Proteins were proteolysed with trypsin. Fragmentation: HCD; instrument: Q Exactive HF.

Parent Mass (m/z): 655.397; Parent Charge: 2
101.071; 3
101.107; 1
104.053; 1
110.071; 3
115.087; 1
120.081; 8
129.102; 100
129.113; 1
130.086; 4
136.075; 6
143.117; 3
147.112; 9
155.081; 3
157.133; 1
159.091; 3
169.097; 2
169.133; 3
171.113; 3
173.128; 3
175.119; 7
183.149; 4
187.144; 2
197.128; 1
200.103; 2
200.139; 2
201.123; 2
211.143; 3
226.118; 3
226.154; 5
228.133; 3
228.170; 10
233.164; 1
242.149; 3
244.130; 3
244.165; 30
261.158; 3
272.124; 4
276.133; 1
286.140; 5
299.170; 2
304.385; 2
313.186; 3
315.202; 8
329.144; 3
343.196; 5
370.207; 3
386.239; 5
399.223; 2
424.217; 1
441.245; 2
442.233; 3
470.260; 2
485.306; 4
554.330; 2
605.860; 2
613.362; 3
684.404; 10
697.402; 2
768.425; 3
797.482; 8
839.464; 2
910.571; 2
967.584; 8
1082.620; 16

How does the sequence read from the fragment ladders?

In neutral form, the 2+ precursor at m/z 655.397 has a mass of 1308.779 Da.

y ladder, starting at 19.018 for water plus a proton, read from the C-terminus:
y1 147.112: +128.094 = K
y2 244.165: +97.053 = P
y3 315.202: +71.037 = A
y4 386.239: +71.037 = A
y5 485.306: +99.067 = V
y6 613.362: +128.056 = Q
y7 684.404: +71.042 = A
y8 797.482: +113.078 = L/I
y9 910.571: +113.089 = L/I
y10 967.584: +57.013 = G
y11 1082.620: +115.036 = D
Last y ion to MH+: 227.17 = a gap (could be K + V, in either order)

Reading the b ions from the N-terminus, with a proton (1.007) as the start:
b2 228.170: +227.163 = a gap (could be K + V, in either order)
b3 343.196: +115.026 = D

Result: [227.163]DGLLAQVAAPK, incomplete where a mass is shown. Each L may be isoleucine.

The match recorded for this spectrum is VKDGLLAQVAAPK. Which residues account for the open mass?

Gap 227.163 -> VK (227.163)
Calculated mass 1308.777 Da; observed 1308.779 Da.

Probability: 99%
Fragment annotation: 129.102 is y1-H2O | 244.165 is y2 | 1082.620 is y11 | 684.404 is y7 | 228.170 is b2 | 147.112 is y1 | 797.482 is y8 | 967.584 is y10 | 315.202 is y3 | 386.239 is y4 | 286.140 is DGL internal | 226.154 is y2-H2O | 343.196 is b3 | 485.306 is y5 | 130.086 is y1-NH3 | 370.207 is AQVA internal | 101.071 is imm Q | 313.186 is LAQ internal | 613.362 is y6 | 211.143 is b2-NH3 | 242.149 is VAA internal | 399.223 is DGLL internal | 299.170 is AQV internal | 910.571 is y9 | 605.860 is y12^2 | 101.107 is imm K